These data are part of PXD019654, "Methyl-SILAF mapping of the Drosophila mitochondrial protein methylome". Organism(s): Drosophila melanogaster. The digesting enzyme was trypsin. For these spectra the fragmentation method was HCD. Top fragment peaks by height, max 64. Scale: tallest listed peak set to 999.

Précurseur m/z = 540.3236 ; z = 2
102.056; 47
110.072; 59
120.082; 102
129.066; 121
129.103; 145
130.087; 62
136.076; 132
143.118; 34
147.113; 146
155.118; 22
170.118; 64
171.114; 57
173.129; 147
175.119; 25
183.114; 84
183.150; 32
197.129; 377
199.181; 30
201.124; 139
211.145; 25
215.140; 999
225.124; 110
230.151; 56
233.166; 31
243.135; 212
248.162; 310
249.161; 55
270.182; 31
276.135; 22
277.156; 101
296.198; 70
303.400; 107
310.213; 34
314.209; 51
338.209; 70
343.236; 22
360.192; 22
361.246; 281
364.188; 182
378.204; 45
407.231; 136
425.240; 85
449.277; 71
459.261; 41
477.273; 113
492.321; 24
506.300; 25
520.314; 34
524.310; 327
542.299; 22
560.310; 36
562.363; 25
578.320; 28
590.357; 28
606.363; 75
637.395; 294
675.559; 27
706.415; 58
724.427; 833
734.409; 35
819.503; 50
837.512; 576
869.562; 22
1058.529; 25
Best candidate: EILSLYLTK
Confidence in the match: near certain
PTMs: none
Precursor error: +4.8 ppm
Intensity explained: 76%
Cleavages seen: 7 of 8
Source protein: ATP-dependent zinc metalloprotease YME1L (YME1L, F3YDF1)
Protein positions: 479-487
Neutral mass: 1078.633 Da
Fragment annotation: 147.113 y(1), 248.162 y(2), 361.246 y(3), 524.310 y(4), 637.395 y(5), 724.427 y(6), 837.512 y(7), 243.135 b(2), 129.103 y(1)-H2O, 130.087 y(1)-NH3, 230.151 y(2)-H2O, 343.236 y(3)-H2O, 506.300 y(4)-H2O, 706.415 y(6)-H2O, 819.503 y(7)-H2O, 225.124 b(2)-H2O, 338.209 b(3)-H2O, 425.240 b(4)-H2O, 102.056 a(1), 215.140 a(2), 173.129 int. LS-CO, 183.114 int. LS-H2O, 201.124 int. LS, 249.161 int. LY-CO, 277.156 int. LY, 296.198 int. ILS-H2O, 314.209 int. ILS, 360.192 int. YLT-H2O, 364.188 int. SLY, 378.204 int. YLT, 477.273 int. LSLY, 136.076 Y immonium